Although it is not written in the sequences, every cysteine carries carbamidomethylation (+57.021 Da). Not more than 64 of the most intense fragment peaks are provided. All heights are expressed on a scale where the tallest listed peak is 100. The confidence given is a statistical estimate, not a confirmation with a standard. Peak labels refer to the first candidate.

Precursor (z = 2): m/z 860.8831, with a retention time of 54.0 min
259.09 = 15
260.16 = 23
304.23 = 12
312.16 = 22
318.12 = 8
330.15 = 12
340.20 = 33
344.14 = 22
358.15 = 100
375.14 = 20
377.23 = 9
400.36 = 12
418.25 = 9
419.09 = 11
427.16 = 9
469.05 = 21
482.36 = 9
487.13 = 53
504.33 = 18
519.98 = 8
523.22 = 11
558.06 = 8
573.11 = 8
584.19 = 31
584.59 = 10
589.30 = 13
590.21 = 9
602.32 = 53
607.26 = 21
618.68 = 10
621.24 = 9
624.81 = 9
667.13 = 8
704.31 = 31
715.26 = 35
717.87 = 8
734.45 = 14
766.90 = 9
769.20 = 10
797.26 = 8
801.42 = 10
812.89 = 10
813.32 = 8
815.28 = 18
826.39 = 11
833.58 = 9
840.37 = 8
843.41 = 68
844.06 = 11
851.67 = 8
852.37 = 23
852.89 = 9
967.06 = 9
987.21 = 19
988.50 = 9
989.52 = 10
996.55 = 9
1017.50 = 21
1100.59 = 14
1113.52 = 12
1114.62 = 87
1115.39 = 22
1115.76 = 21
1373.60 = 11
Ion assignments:
304.23: y2 +ER
419.09: y3 +D
621.24: y5 +TT
734.45: y6 +I
833.58: y7 +V
1017.50: y9 +PS
1114.62: y10 +P
558.06: y10^2+
766.90: y13^2+ +ECE
318.12: b3 +TSE
607.26: b5 +CE
704.31: b6 +P
801.42: b7 +P
1100.59: b10 +SVI
589.30: b5-H2O
First choice: TSECEPPSVITTDER - confident, 99%
PTMs: only the fixed ones
Chemical formula: C69H113N19O30S
Monoisotopic mass: 1719.7621 Da
Precursor mass error: -6.1 ppm
Backbone bonds with an ion: 10 of 14
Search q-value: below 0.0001
Neutral mass: 1719.752 Da
Order not fixed by the main ion series: T1-S2, C4-E5, E14-R15

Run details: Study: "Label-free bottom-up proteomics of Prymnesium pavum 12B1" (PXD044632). Derived from Prymnesium parvum. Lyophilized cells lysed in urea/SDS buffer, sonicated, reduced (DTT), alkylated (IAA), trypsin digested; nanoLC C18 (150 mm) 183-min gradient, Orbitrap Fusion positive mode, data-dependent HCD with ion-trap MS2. Sample details: strain: 12B1; material: lyophilized cell pellet; extract: tryptic peptides (urea/SDS lysate). Cleaved with trypsin. Precursors were fragmented using CID; instrument: Orbitrap Fusion. The fragment scans are low resolution (about ±0.5 m/z).